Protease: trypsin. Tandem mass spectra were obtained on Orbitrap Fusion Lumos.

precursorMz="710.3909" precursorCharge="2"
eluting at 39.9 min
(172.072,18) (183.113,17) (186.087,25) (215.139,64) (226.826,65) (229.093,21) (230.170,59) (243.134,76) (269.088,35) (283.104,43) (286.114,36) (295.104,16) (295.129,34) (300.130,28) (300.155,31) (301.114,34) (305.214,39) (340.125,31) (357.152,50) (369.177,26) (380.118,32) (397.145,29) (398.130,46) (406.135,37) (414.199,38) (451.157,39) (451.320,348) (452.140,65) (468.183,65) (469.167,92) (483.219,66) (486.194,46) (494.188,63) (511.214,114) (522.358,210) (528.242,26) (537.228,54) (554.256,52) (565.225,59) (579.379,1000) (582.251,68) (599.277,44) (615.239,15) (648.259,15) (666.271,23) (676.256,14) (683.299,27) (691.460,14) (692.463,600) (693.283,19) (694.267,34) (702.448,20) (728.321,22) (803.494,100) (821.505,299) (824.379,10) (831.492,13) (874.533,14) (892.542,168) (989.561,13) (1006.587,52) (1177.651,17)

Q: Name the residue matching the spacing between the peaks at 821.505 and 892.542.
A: A residue mass of 71.037, that of alanine (A), matches the observed gap of 71.037.

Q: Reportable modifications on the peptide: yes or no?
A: Yes, the following: a TMTpro tag on K11.

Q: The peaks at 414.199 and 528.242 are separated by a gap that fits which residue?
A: Subtraction gives 114.043, which matches the residue mass of asparagine (N) (114.043).

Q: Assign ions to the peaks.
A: y3+ 579.379 | y4+ 692.463 | y1+ 451.320 | y5+ 821.505 | y2+ 522.358 | y6+ 892.542 | b5-NH3+ 511.214 | y5-H2O+ 803.494 | b2+ 243.134 | b6-NH3+ 582.251 | a2+ 215.139 | y7+ 1006.587 | internal GNNA 357.152 | b6+ 599.277 | internal EGN-H2O 283.104 | cleaved tag 305.214 | b4+ 414.199 | internal GNN 286.114 | internal EGN 301.114 | b3+ 300.155 | internal NNA 300.130 | b5+ 528.242 | internal NA 186.087 | b7+ 728.321 | internal NN 229.093 | internal GN 172.072 | y9+ 1177.651 | y6-H2O+ 874.533 | y7-NH3+ 989.561 | b8-NH3+ 824.379

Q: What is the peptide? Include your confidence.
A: LEGNNAELGAK[TMTpro] (99%)